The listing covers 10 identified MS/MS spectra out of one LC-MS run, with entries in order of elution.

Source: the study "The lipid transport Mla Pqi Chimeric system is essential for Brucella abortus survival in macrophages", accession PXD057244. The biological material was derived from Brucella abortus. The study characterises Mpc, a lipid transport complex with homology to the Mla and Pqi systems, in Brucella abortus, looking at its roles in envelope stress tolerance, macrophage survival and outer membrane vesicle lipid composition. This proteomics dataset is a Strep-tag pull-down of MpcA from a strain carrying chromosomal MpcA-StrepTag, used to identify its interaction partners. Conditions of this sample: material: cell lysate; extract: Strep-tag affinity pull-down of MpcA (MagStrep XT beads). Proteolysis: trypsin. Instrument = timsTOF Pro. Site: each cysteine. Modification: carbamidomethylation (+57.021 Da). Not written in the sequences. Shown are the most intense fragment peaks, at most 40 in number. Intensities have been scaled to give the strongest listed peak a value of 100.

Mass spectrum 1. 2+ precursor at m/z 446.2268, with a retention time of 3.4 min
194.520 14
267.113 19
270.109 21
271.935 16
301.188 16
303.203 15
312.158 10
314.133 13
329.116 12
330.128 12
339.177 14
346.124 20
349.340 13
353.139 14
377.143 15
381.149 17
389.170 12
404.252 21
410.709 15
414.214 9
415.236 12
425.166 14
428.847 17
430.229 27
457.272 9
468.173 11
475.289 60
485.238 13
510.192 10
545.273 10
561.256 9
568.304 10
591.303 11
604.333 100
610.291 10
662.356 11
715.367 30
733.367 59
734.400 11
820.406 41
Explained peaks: {"303.203": "y3 +GVK", "404.252": "y4 +T", "475.289": "y5 +A", "604.333": "y6 +E", "820.406": "y8 +SE", "410.709": "y8 2+", "715.367": "y7-H2O", "270.109": "b3-H2O", "330.128": "int. EEA", "346.124": "int. SEE"}
Best match: ASEEATGVK
ID confidence: firm

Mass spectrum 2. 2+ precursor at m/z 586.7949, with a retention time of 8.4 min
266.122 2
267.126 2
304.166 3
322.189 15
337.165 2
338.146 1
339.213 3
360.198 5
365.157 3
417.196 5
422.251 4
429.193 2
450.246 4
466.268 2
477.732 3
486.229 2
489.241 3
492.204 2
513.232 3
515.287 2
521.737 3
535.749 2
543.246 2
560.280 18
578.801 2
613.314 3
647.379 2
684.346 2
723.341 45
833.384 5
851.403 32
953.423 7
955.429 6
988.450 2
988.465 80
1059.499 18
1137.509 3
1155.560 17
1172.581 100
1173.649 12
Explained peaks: {"360.198": "y3 +QGR", "489.241": "y4 +E", "560.280": "y5 +A", "723.341": "y6 +Y", "851.403": "y7 +Q", "988.465": "y8 +H", "1059.499": "y9 +A", "322.189": "b3 +IAH", "450.246": "b4 +Q", "613.314": "b5 +Y", "684.346": "b6 +A", "543.246": "y5-NH3", "833.384": "y7-H2O", "417.196": "y7-H2O 2+", "521.737": "y9-NH3 2+", "422.251": "a4", "1172.581": "parent", "337.165": "int. AHQ"}
Best match: IAHQYAEQGR
ID confidence: firm

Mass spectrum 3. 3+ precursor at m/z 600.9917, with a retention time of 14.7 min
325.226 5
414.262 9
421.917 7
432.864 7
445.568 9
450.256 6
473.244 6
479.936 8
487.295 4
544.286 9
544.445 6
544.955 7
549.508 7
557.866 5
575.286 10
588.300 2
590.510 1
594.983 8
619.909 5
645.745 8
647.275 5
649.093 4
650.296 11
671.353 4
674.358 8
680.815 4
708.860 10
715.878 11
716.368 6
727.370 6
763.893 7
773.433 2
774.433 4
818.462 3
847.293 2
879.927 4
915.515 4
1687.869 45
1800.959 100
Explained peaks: {"575.286": "y5", "674.358": "y6 +V", "773.433": "y7 +V", "715.878": "y12 2+", "1687.869": "y15 +GSI", "450.256": "b8 2+", "763.893": "y13-NH3 2+", "594.983": "parent-H2O 3+", "1800.959": "parent"}
Best match: IGSIKERDEVVGNQTR
ID confidence: good

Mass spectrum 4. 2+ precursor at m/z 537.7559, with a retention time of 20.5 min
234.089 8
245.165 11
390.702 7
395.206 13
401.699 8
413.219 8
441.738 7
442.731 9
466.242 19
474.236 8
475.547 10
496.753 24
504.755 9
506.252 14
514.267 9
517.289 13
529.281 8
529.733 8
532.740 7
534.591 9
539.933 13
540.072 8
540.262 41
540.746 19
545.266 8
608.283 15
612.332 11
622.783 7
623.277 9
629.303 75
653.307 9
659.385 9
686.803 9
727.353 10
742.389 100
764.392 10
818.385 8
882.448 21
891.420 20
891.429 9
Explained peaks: {"395.206": "y3 +GYR", "466.242": "y4 +A", "629.303": "y5 +Y", "742.389": "y6 +L", "882.448": "y8-CH4SO"}
Best match: GAGM[Oxidation]LYAGYR
ID confidence: good

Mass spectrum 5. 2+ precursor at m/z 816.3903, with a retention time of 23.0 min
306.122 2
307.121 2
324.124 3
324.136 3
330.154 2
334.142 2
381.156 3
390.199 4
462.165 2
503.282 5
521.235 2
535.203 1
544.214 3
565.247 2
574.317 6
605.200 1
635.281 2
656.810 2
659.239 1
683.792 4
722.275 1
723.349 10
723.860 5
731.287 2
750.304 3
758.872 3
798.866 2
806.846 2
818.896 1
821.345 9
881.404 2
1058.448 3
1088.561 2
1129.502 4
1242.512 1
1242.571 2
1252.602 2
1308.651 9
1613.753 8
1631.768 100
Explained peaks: {"390.199": "y3 +NEK", "503.282": "y4 +L", "574.317": "y5 +A", "1088.561": "y10", "1308.651": "y12 +GY", "723.349": "y13 2+ +H", "758.872": "y14 2+ +A", "324.136": "b3 +DAH", "381.156": "b4 +G", "544.214": "b5 +Y", "659.239": "b6 +D", "1058.448": "b10", "1129.502": "b11 +A", "565.247": "b11 2+", "1242.571": "b12 +L", "306.122": "b3-H2O", "1631.768": "parent"}
Best match: DAHGYDANTIALNEK
ID confidence: firm

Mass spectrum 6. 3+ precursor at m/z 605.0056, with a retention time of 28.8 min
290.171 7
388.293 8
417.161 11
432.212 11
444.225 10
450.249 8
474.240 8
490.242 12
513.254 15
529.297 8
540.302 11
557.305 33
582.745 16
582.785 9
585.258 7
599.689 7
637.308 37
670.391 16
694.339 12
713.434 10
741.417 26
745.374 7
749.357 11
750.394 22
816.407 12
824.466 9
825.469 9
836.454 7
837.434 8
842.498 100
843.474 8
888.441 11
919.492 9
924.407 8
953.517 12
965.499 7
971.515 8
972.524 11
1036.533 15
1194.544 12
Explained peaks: {"388.293": "y3 +LKK", "842.498": "y7", "529.297": "y14 3+", "444.225": "b4", "557.305": "b5 +I", "670.391": "b6 +L", "741.417": "b7 +A", "971.515": "b9 +TE", "825.469": "y7-NH3", "824.466": "b8-H2O", "953.517": "b9-H2O", "713.434": "a7"}
Best match: RASEILATEPEEVLKK
ID confidence: good

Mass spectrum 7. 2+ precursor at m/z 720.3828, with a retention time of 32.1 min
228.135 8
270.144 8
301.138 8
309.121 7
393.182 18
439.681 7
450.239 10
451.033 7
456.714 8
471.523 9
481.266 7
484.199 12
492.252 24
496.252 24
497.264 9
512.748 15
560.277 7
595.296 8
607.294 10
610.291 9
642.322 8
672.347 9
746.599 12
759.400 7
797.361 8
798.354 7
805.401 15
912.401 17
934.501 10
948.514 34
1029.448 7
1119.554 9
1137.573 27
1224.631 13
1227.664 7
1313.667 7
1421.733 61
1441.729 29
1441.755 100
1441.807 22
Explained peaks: {"393.182": "y3 +MDK", "492.252": "y4 +V", "1224.631": "y12", "450.239": "b4", "948.514": "b10"}
Best match: KSSFGTGGLIVMDK
ID confidence: good

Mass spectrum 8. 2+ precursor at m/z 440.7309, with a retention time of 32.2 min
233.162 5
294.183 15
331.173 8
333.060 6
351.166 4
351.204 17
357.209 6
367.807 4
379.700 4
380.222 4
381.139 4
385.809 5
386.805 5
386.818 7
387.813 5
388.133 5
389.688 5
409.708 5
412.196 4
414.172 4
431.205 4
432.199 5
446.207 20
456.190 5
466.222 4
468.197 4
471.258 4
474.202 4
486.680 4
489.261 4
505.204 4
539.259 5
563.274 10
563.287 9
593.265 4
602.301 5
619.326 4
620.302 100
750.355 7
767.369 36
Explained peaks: {"294.183": "y2 +FK", "351.204": "y3 +G", "466.222": "y4 +D", "563.287": "y5 +P", "620.302": "y6 +G", "767.369": "y7 +F", "602.301": "y6-H2O", "750.355": "y7-NH3", "233.162": "a2"}
Best match: LFGPDGFK
ID confidence: firm

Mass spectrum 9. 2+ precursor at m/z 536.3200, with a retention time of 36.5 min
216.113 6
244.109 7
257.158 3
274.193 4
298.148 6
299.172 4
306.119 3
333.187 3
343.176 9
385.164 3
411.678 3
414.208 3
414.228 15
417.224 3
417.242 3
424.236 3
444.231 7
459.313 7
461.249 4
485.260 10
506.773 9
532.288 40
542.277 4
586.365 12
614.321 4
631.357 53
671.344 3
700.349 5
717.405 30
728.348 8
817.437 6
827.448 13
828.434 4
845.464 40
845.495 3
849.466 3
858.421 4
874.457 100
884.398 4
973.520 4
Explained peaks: {"586.365": "y5", "717.405": "y6 +M", "845.464": "y7 +Q", "614.321": "b5", "257.158": "y2-NH3", "828.434": "y7-NH3", "444.231": "int. MQAL"}
Best match: LIQMQALVR
ID confidence: firm

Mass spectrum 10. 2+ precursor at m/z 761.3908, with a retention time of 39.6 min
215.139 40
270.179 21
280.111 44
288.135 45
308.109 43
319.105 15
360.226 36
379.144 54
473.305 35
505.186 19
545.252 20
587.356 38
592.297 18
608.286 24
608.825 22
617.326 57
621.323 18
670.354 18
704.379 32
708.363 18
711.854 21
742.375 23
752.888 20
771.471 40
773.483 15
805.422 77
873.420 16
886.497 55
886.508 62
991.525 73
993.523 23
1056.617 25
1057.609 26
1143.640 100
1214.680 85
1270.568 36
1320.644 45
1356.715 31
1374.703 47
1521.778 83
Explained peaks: {"360.226": "y4", "473.305": "y5 +L", "587.356": "y6 +N", "771.471": "y8 +AI", "886.497": "y9 +D", "1056.617": "y11 +GL", "1143.640": "y12 +S", "1214.680": "y13 +A", "1374.703": "y14 +C", "308.109": "b2 +FC", "379.144": "b3 +A", "1356.715": "y14-H2O", "505.186": "b5-H2O", "280.111": "a2", "752.888": "parent-NH3 2+", "1521.778": "parent", "319.105": "int. CAS"}
Best match: FCASGLDAINLAAAK
ID confidence: firm